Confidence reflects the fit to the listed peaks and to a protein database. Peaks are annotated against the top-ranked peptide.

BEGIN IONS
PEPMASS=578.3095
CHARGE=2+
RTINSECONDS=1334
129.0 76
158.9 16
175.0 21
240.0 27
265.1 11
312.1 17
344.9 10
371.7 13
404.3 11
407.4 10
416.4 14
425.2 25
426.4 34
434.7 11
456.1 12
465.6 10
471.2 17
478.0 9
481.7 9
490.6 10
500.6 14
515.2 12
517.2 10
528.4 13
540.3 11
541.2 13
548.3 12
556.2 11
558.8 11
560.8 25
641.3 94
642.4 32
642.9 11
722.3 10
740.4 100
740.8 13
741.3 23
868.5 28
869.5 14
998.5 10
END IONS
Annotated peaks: y1 +R 175.0, y2 +H 312.1, y3 +L 425.2, y4 +D 540.3, y5 +T 641.3, y6 +V 740.4, y7 +K 868.5, y7++ 434.7, b2 +TG 158.9, b5 +EKV 515.2, y5 isotope 642.4, y7 isotope 869.5
Proposed peptide: TGEKVTDLHR
Probability correct: 0.99
Modified residues: none
Chemical formula: C48H82N16O17
Calculated monoisotopic mass: 1154.6044 Da
Error: +0.1 ppm
Intensity explained: 46%
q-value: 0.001
Taxon: Chlamydomonas reinhardtii
Neutral mass: 1154.604 Da
Order not shown by the fragments: T1-G2

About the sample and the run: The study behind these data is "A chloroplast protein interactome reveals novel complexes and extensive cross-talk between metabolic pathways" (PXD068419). The origin of the sample is Chlamydomonas reinhardtii. Experimental condition: material: cells; genotype: expressing Venus-3xFLAG-tagged chloroplast protein; treatment: anti-FLAG affinity purification; medium: TP medium, air bubbling, 150 umol photons m-2 s-1 light; extract: FLAG pull-down eluate, in-gel tryptic digest. Proteins were proteolysed with trypsin. Spectra were acquired on Orbitrap Fusion Lumos. Fragment m/z values are accurate only to about 0.5.